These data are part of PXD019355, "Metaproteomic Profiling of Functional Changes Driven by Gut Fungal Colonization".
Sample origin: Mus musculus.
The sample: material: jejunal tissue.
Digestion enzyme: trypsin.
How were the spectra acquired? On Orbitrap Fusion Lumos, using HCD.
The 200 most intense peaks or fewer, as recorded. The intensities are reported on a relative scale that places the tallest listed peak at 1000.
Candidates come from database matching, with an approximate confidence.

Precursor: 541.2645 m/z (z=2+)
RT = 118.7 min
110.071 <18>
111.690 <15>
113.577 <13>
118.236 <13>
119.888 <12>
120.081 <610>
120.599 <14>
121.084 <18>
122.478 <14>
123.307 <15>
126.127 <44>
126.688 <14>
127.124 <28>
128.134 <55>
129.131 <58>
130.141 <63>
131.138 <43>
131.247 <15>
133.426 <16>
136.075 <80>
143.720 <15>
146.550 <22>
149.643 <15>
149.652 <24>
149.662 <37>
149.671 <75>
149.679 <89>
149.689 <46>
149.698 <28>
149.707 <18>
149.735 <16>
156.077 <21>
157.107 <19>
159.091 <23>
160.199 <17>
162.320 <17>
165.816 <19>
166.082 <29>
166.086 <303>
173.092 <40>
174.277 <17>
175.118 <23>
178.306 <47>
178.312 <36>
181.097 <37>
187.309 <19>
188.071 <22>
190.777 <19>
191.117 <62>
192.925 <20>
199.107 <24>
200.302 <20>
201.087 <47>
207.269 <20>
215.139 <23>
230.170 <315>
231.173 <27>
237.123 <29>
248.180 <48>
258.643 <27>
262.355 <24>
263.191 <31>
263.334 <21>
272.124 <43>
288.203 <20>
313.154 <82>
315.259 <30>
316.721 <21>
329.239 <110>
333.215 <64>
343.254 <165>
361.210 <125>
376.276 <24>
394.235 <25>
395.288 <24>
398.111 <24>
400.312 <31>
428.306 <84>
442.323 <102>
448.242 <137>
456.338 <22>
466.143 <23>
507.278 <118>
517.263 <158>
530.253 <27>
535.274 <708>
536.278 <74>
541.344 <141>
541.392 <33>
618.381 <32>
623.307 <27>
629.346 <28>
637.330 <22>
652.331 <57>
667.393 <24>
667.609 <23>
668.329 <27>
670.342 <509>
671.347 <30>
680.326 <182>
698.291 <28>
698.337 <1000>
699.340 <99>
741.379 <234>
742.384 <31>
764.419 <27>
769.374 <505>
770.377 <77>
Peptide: [TMT6plex]-MSSYAFF, 95%
Chemical formula: C49[13C]4H73N8[15N]O13S
Calculated monoisotopic mass: 1080.5153 Da
Mass error: -0.8 ppm
Matched intensity: 69%
Cleavages seen: 6 of 6
Observed mass: 1080.514 Da
Cleavage: one end was not made by the enzyme
Residues the ladder does not order: none
Fragment annotation:
120.081  immonium F
121.084  immonium F isotope
126.127  reporter
127.124  reporter
128.134  reporter
129.131  reporter
130.141  reporter
131.138  reporter
136.075  immonium Y
166.086  y1
230.170  intact tag
231.173  intact tag isotope
313.154  y2
333.215  a1
361.210  b1
448.242  b2
507.278  a3
517.263  b3-H2O
535.274  b3
536.278  b3 isotope
670.342  a4
671.347  a4 isotope
680.326  b4-H2O
698.337  b4
699.340  b4 isotope
741.379  a5
742.384  a5 isotope
769.374  b5
770.377  b5 isotope